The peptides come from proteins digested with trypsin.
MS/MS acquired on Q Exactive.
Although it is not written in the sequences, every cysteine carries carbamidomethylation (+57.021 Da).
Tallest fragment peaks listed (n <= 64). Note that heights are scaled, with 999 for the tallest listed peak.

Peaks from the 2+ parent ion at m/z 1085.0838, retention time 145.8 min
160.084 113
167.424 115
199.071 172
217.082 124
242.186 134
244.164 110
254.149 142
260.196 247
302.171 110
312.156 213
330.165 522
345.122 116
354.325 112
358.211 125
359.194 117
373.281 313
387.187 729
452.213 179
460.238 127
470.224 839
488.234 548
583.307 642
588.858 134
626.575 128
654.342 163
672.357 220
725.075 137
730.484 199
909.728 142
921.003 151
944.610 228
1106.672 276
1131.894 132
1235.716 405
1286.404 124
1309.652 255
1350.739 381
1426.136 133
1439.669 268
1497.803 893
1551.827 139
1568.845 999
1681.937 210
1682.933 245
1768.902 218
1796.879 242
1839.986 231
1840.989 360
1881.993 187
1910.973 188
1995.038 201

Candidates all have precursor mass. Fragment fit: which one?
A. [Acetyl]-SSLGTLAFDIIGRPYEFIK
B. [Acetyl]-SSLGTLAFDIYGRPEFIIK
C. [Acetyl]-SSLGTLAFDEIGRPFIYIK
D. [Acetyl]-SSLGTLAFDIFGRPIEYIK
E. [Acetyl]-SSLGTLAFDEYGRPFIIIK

E
Matches (b and y ions) = 12 for A, 14 for B, 13 for C, 12 for D and 17 for E.

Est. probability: 0.99
Marked peaks:
1568.845,y13
1497.803,y12
470.224,b5-18
387.187,b4
583.307,b6-18
488.234,b5
330.165,b3
1235.716,y10
1350.739,y11
1840.989,y16 iso1
373.281,y3
1106.672,y9
1439.669,b13
260.196,y2
1682.933,y14 iso1
1796.879,b16
1839.986,y16
672.357,b7
312.156,b3-18
1681.937,y14
730.484,y6
199.071,b2-18
654.342,b7-18
1551.827,y13-17
242.186,y2-18
460.238,a5
358.211,internal-PFI
217.082,b2
359.194,a4
302.171,a3